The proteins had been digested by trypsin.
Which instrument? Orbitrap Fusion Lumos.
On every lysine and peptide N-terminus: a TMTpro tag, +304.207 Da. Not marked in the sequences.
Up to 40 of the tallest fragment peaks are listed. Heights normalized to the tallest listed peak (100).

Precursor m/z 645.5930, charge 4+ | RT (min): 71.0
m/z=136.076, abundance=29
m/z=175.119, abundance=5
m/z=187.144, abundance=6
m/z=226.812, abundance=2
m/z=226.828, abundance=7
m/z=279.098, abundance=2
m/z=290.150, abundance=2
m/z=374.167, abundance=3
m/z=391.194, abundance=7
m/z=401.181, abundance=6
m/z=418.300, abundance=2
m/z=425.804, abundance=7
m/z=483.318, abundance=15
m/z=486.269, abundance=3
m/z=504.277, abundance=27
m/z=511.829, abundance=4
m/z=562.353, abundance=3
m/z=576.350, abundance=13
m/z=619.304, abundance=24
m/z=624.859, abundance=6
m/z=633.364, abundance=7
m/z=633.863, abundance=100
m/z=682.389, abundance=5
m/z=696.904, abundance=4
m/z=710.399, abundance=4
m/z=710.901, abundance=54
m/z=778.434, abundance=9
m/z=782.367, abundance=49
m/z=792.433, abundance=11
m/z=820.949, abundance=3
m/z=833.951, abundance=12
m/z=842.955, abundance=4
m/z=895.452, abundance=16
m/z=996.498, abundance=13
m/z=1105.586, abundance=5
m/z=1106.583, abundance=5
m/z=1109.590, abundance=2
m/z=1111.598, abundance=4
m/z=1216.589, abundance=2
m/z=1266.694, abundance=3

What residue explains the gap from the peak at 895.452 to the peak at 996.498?
Observed difference: 101.046. Matching residue: threonine (T). Residue mass: 101.048.

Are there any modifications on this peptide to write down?
No, there is none to report.

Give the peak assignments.
y1 +R (175.12), y3 +SE (391.19), y4 +L (504.28), y5 +D (619.30), y6 +Y (782.37), y7 +L (895.45), y8 +T (996.50), y10 +GY (1216.59), b1 +L (418.30), b2^2 +K (425.80), b3^2 +D (483.32), b4^2 +G (511.83), b5^2 +E (576.35), b6^2 +D (633.86), b7^2 +P (682.39), b8^2 +G (710.90), b9^2 +Y (792.43), b10^2 +T (842.96), y3-NH3 (374.17), y4-H2O (486.27), b6-H2O^2 (624.86), b10-H2O^2 (833.95), internal YD (279.10), immonium Y (136.08)

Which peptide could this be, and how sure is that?
LKDGEDPGYTLYDLSER
Confidence: 99%